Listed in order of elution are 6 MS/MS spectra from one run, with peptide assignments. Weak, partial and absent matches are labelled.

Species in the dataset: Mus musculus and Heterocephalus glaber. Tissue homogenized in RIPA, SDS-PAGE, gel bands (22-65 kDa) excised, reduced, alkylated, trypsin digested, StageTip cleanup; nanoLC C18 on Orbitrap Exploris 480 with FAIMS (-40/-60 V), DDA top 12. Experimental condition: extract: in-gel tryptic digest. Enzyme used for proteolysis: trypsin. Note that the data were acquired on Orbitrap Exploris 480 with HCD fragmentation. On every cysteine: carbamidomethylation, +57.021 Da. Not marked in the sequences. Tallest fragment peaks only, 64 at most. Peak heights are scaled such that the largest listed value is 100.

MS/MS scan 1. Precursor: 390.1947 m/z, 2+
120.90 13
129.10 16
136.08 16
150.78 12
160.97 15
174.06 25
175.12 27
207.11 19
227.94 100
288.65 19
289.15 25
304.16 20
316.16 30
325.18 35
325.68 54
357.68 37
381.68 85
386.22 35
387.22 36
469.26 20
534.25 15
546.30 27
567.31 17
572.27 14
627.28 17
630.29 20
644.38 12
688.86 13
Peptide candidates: none found

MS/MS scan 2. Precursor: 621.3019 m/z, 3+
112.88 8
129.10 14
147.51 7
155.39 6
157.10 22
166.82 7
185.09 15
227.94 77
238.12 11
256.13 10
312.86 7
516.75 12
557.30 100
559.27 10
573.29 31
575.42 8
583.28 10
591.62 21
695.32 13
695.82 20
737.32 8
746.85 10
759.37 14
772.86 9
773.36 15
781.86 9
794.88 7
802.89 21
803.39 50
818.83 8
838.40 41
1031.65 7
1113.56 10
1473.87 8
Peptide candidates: unidentified

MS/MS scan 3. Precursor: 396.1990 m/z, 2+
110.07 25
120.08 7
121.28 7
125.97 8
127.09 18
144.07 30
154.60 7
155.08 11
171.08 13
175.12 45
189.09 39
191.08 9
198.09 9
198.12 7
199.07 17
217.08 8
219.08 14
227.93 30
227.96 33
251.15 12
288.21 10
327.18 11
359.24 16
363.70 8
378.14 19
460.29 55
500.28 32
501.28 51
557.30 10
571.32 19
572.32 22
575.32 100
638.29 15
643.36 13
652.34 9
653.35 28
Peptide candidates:
1. DTDTALR | fairly high, 90%
PTMs: none; Calculated monoisotopic mass: 790.3821 Da; Explained intensity: 39%; Cleavages seen: 5 of 6; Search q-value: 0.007; Order not shown by the fragments: D1-T2
Ion assignments: 175.12 = y1; 189.09 = a2; 199.07 = b2-H2O; 217.08 = b2; 288.21 = y2; 359.24 = y3; 460.29 = y4; 557.30 = y5-H2O; 575.32 = y5

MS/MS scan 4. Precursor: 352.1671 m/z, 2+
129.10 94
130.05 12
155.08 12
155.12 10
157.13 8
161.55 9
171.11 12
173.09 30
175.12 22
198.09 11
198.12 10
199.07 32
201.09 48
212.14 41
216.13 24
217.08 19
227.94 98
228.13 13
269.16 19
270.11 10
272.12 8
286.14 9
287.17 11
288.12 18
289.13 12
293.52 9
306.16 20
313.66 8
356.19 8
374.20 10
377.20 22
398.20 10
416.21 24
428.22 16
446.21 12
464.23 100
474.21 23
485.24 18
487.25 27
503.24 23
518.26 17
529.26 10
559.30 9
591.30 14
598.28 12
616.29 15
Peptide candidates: no peptide assigned

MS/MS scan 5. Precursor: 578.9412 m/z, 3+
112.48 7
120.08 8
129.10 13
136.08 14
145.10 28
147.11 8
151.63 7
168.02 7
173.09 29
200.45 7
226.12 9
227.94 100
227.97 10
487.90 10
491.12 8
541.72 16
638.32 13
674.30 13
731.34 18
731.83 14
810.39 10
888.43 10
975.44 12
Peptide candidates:
1. TATPQNFSSYESM[Oxidation]KK | fairly high, 90%
PTMs: oxidation on M13; Calculated monoisotopic mass: 1733.7931 Da; Explained intensity: 50%; Cleavages seen: 6 of 14; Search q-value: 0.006; Order not shown by the fragments: T1-A2, P4-F7, S9-Y10, E11-K14
Ion assignments: 120.08 = imm(F); 129.10 = y1-H2O; 136.08 = imm(Y); 145.10 = a2; 147.11 = y1; 173.09 = b2; 226.12 = internal-PQ; 487.90 = y12+++; 638.32 = y5; 674.30 = y11-NH3++; 731.34 = y12++; 888.43 = y7; 975.44 = y8

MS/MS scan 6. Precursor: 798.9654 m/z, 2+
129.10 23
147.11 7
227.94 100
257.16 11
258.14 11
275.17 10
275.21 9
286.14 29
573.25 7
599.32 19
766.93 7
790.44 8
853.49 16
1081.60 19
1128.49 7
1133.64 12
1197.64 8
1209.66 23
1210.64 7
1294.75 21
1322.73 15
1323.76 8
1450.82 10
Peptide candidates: unidentified